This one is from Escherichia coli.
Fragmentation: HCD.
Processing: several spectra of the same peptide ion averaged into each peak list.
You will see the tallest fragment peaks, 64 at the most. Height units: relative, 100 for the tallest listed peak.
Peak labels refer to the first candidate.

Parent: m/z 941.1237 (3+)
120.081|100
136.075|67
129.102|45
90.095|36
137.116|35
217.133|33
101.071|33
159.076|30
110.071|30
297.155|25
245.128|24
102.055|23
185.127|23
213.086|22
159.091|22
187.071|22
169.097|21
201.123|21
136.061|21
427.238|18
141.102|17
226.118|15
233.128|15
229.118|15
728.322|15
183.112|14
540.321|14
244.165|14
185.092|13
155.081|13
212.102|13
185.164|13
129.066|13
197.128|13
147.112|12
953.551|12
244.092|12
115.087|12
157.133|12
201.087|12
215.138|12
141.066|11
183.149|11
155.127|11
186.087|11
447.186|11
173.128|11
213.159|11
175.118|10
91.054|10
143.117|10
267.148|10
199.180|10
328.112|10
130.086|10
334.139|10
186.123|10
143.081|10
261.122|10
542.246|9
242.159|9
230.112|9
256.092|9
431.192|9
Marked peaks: {"130.086": "y1-H2O", "267.148": "a2", "101.071": "immonium Q", "102.055": "immonium E", "120.081": "immonium F"}
Proposed peptide: FFGDDLPDQPAQPFEGLGSGVIIN(+0.98)ASK(+0.98) - speculative or FFGDDLPDQPAQ(+0.98)PFEGLGSGVIINASK(+0.98) - speculative or FFGDDLPDQ(+0.98)PAQPFEGLGSGVIINASK(+0.98) - speculative
The doubt is over which residue is modified.